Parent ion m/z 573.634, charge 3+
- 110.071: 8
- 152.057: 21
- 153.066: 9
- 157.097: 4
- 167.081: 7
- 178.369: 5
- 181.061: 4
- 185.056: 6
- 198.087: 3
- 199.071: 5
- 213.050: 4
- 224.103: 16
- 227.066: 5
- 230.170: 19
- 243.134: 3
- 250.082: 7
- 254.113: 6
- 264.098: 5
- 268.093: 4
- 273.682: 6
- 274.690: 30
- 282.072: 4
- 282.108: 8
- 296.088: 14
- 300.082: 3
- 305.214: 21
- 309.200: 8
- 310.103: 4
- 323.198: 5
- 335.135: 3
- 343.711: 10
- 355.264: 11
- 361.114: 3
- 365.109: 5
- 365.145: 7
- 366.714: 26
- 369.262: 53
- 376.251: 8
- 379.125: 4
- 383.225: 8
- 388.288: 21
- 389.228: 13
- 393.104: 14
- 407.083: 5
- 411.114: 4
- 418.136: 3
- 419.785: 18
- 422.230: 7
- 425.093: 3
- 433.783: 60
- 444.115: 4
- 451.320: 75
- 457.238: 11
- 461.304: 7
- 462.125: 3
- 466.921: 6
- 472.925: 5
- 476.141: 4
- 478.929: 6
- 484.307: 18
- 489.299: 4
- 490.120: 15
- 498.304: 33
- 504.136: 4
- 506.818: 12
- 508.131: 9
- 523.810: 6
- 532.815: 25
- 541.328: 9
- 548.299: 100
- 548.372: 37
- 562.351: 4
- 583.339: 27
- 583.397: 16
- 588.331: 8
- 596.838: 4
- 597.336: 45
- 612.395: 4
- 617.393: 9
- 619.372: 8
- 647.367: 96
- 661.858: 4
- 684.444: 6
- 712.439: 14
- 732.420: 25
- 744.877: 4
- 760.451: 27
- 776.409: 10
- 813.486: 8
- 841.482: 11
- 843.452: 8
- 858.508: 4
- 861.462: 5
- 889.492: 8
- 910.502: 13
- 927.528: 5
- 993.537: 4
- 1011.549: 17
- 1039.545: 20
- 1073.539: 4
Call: [TMTpro]-AGDVLEDS[Phospho]PK[TMTpro] [very high]
PTMs: a TMTpro tag on the N-terminus, phosphorylation on S8 and a TMTpro tag on K10 | Elemental formula: C59[13C]14H122N13[15N]4O27P | Calculated mass: 1717.8785 Da | Cleavages seen: 7 of 9 | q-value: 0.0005 | From protein: Hepatoma-derived growth factor (Hdgf, P51859) | Residues: 158-167 | Measured neutral mass: 1717.880 Da
Fragment annotation: y2++ 274.690, tag ion 305.214, y3-H3PO4++ 309.200, y4-H3PO4++ 366.714, b1 376.251, y1 451.320, b3 548.299, y2 548.372, y3-H3PO4 617.393, a4 619.372, b4 647.367, y4-H3PO4 732.420, b5 760.451, y5-H3PO4 861.462, b6 889.492, b8-H3PO4 1073.539

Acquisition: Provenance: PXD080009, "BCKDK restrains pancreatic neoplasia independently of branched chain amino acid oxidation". The sample was obtained from Mus musculus. The sample: material: pancreas tissue; extract: phosphopeptide enrichment (Fe-NTA). Digestion protease: trypsin. Instrument: Orbitrap Fusion Lumos, HCD.